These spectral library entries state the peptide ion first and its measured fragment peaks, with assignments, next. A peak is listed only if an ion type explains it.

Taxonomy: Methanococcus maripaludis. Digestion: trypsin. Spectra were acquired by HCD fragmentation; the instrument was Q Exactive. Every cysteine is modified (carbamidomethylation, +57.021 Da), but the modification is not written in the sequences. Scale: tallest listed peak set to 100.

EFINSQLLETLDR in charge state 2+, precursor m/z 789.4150
120.081 100 imm(F)
175.120 68 y1
249.124 46 a2
259.109 14 b2-H2O
277.119 35 b2
290.147 7 y2
372.192 10 b3-H2O
504.279 24 y4
573.267 7 b5-H2O
633.323 25 y5
746.402 34 y6
859.490 37 y7
987.550 16 y8
1074.582 38 y9
1171.605 11 y10-NH3
1188.625 44 y10
1301.711 10 y11
Assignment confidence: 0.99

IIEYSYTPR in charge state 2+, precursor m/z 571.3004
84.045 6 imm(E-H2O)
86.097 100 imm(L/I)
102.056 5 imm(E)
112.088 4 imm(R-NH3)
136.076 24 imm(Y)
158.093 4 y1-NH3
175.120 32 y1
199.181 46 a2
215.140 12 internal IE-CO
227.176 16 b2
243.135 5 internal IE
251.103 5 internal YS
255.146 10 y2-NH3
265.119 4 internal YT
272.172 22 y2
536.285 4 y4
623.316 11 y5
786.380 19 y6
897.410 4 y7-H2O
915.422 42 y7
1028.509 6 y8
Assignment confidence: 0.99

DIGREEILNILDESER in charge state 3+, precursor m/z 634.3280
158.093 3 y1-NH3
175.119 19 y1
199.181 5 internal IL-CO
200.140 13 internal LN-CO
201.124 24 a2
217.082 4 internal ES
227.176 2 internal IL
228.135 17 internal LN
229.119 8 b2
304.162 3 y2
341.219 3 internal ILN
350.668 3 b6^2
374.168 4 y3-NH3
391.195 17 y3
407.208 4 b7^2
442.242 2 b4
463.753 3 b8^2
472.217 4 internal GREE
502.228 8 y4-H2O
520.238 40 y4
520.774 3 b9^2
577.315 6 b10^2
617.253 3 y5-H2O
618.235 4 y5-NH3
672.332 3 a6
700.328 38 b6
730.339 2 y6-H2O
748.349 100 y6
785.416 7 a7
795.404 3 b7-H2O
813.413 65 b7
828.418 2 y14-NH3^2
836.930 8 y14^2
861.434 22 y7
898.503 8 a8
926.496 34 b8
958.449 4 y8-NH3
975.476 26 y8
1012.546 6 a9
1023.511 5 b9-NH3
1040.539 74 b9
1088.562 3 y9
1125.631 8 a10
1136.599 4 b10-NH3
1153.624 11 b10
Assignment confidence: 0.99

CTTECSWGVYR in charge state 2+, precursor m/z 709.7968
102.056 4 imm(E)
133.043 32 a1
136.076 5 imm(Y)
158.093 5 y1-NH3
175.119 38 y1
185.093 11 internal TT-H2O
203.103 7 internal TT
213.088 6 internal TE-H2O
231.098 15 internal TE
234.091 48 a2
244.076 21 b2-H2O
262.086 42 b2
321.156 9 y2-NH3
338.183 32 y2
345.123 33 b3-H2O
363.134 12 b3
437.251 7 y3
474.167 8 b4-H2O
492.177 6 b4
494.273 51 y4
680.353 35 y5
700.791 5 precursor-H2O^2
767.385 54 y6
910.392 4 y7-NH3
927.416 83 y7
1038.449 9 y8-H2O
1056.458 55 y8
1139.499 5 y9-H2O
1157.507 100 y9
1240.541 4 y10-H2O
1258.555 13 y10
Assignment confidence: 0.99